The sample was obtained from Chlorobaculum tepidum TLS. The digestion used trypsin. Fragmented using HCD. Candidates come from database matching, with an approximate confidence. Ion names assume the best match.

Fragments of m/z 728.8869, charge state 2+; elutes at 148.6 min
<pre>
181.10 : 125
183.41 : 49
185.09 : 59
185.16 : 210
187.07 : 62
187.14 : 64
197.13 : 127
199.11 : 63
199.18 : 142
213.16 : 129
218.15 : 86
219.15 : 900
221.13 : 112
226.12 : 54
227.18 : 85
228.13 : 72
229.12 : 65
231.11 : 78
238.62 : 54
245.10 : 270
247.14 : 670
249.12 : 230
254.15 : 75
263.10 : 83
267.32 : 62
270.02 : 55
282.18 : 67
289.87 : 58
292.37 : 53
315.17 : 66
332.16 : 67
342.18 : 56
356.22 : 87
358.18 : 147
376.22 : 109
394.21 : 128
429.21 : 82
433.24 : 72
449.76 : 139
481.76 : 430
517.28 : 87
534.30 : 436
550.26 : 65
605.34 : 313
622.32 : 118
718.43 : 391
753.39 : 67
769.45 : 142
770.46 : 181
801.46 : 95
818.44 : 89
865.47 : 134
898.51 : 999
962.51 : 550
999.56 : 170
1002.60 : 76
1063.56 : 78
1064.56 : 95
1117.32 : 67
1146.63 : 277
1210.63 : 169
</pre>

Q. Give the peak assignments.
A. 534.30 y4, 605.34 y5, 718.43 y6, 865.47 y7, 433.24 y7^2, 962.51 y8, 481.76 y8^2, 1063.56 y9, 1210.63 y10, 247.14 b2, 394.21 b3, 517.28 y4-NH3, 801.46 y7-CH4SO, 898.51 y8-CH4SO, 449.76 y8-CH4SO^2, 999.56 y9-CH4SO, 1146.63 y10-CH4SO, 219.15 a2, 181.10 internal TP-H2O, 199.11 internal TP, 221.13 internal FT-CO, 231.11 internal FT-H2O, 245.10 internal PM[+15.9949], 249.12 internal FT, 282.18 internal IAP, 332.16 internal M[+15.9949]IA, 358.18 internal PM[+15.9949]I, 429.21 internal PM[+15.9949]IA, 1064.56 y9 M+1

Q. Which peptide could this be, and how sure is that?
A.
1. FVFTPM[+15.9949]IAPYVR, probability 0.99

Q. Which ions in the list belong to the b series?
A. b2 and b3.

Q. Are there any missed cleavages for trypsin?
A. No.

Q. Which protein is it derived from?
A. N-acetyl-gamma-glutamyl-phosphate reductase (argC, Q8KDE3), residues 233 to 244.